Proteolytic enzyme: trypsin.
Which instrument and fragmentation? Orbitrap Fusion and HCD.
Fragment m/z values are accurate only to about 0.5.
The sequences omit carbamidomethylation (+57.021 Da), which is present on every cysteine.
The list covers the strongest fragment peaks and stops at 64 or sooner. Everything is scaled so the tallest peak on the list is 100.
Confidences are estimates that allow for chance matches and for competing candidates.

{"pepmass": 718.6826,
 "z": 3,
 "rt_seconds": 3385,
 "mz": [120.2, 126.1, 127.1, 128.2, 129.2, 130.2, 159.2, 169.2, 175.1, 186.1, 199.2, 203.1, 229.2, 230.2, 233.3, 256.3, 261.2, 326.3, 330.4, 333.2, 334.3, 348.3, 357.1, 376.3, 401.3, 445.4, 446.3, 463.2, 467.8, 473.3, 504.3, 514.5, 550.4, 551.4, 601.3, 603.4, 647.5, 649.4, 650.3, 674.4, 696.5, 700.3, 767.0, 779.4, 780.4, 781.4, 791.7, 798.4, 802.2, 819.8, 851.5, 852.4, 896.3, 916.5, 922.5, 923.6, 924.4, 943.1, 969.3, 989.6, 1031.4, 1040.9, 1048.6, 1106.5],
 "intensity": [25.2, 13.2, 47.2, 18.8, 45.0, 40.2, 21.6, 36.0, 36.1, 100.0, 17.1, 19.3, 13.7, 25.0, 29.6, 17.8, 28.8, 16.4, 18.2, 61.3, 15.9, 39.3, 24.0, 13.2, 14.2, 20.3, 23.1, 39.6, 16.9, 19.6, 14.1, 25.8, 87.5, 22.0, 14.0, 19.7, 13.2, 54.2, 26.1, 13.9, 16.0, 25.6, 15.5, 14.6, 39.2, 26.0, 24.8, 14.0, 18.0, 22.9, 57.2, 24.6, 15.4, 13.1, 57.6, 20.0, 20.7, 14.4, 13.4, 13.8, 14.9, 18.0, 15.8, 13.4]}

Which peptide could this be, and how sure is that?
GQFISASEIDALAAMVSDSNK (confident, 99%)

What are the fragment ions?
261.2 y2; 348.3 y3; 463.2 y4; 550.4 y5; 649.4 y6; 780.4 y7; 851.5 y8; 922.5 y9; 1106.5 y11; 186.1 b2; 333.2 b3; 446.3 b4; 1048.6 b10; 129.2 y1-H2O; 674.4 b7-NH3; 916.5 b9-NH3; 120.2 immonium F; 551.4 y5 isotope; 650.3 y6 isotope; 852.4 y8 isotope; 923.6 y9 isotope